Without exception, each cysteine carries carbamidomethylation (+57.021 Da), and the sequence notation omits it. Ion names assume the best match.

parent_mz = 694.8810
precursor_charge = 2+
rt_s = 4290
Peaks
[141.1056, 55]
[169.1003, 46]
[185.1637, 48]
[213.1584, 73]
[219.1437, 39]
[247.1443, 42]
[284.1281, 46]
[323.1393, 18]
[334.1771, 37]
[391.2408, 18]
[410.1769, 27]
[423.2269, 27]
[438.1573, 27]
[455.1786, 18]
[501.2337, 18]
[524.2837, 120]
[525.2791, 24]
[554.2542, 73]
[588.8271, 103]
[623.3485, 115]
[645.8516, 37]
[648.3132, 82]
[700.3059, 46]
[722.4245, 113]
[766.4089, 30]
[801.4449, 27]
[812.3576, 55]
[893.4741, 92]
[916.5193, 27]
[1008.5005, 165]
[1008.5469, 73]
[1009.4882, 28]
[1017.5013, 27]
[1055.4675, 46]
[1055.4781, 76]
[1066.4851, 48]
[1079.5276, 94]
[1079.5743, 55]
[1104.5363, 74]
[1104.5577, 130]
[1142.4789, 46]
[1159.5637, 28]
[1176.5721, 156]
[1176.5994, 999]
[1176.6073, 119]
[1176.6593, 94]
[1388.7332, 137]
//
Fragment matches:
423.2269,y3 +FTR
524.2837,y4 +T
623.3485,y5 +V
722.4245,y6 +V
893.4741,y8 +GN
1008.5005,y9 +D
1079.5276,y10 +A
1176.5994,y11 +P
213.1584,b2 +VI
766.4089,b8
1159.5637,y11-NH3
185.1637,a2
554.2542,int PADGNV
Top hit: VIPADGNVVTFTR [secure, 99%]
PTMs: none | Monoisotopic mass: 1387.7460 Da | Intensity explained: 51% | Backbone bonds with an ion: 8 of 12 | From protein: Retinaldehyde dehydrogenase type 2 (D915_002288, A0A4E0RLL5) | Protein positions: 171-183 | Order taken from the database: V1-I2, G6-N7, F11-R13

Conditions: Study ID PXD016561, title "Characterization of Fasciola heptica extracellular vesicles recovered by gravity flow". Sample organism: Fasciola hepatica. The study characterises the protein cargo of extracellular vesicles released in vitro by adult Fasciola hepatica and isolated by a gravity flow dialysis method, comparing it with vesicles from differential centrifugation, and tests their immunomodulatory effects on murine dendritic cells. The deposited data are a shotgun proteomics identification of the gravity-flow vesicles. Proteolysis: trypsin.